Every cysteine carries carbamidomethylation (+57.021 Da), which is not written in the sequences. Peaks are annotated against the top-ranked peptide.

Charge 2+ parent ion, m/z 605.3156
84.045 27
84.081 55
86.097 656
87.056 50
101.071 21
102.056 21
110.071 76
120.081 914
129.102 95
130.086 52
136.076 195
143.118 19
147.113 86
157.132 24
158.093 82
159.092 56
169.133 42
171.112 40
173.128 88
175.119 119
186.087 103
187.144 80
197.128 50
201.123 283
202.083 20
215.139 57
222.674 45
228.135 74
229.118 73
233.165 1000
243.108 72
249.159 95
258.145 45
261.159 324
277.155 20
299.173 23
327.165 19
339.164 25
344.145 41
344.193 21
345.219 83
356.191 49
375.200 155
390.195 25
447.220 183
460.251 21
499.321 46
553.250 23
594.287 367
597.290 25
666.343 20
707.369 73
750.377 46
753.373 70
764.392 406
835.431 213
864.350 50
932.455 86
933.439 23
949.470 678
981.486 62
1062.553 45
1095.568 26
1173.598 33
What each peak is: [(147.113, "y1 +K"), (390.195, "y3 +NT[Formyl]"), (447.220, "y4 +G"), (594.287, "y5 +F"), (707.369, "y6 +I"), (764.392, "y7 +G"), (835.431, "y8 +A"), (949.470, "y9 +N"), (1062.553, "y10 +L"), (261.159, "b2 +FL"), (375.200, "b3 +N"), (129.102, "y1-H2O"), (130.086, "y1-NH3"), (258.145, "y2-H2O"), (932.455, "y9-NH3"), (233.165, "a2"), (143.118, "internal GI-CO"), (158.093, "internal NA-CO"), (171.112, "internal GI"), (186.087, "internal NA"), (228.135, "internal LN"), (243.108, "internal NAG"), (299.173, "internal LNA"), (356.191, "internal LNAG"), (84.081, "K-NH3 immonium"), (86.097, "L/I immonium"), (87.056, "N immonium"), (120.081, "F immonium")]
Top hit: FLNAGIFGNT[Formyl]K (90%)
Mods: formylation on T10
Formula: C56H84N14O16
Monoisotopic mass: 1208.6190 Da
Precursor mass error: -1.9 ppm
Intensity explained: 75%
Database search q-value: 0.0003
Measured neutral mass: 1208.617 Da

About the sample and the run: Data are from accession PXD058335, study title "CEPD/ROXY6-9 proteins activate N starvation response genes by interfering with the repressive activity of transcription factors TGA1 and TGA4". This one is from Arabidopsis thaliana. Experimental condition: strain: Col-0; material: root; treatment: biotin 150 µM, 1 h; extract: streptavidin pull-down of biotinylated proteins. The peptides result from digestion with trypsin. The data come from Q Exactive HF. Multiply charged fragments may be listed at their singly charged m/z, since the data were charge-deconvoluted.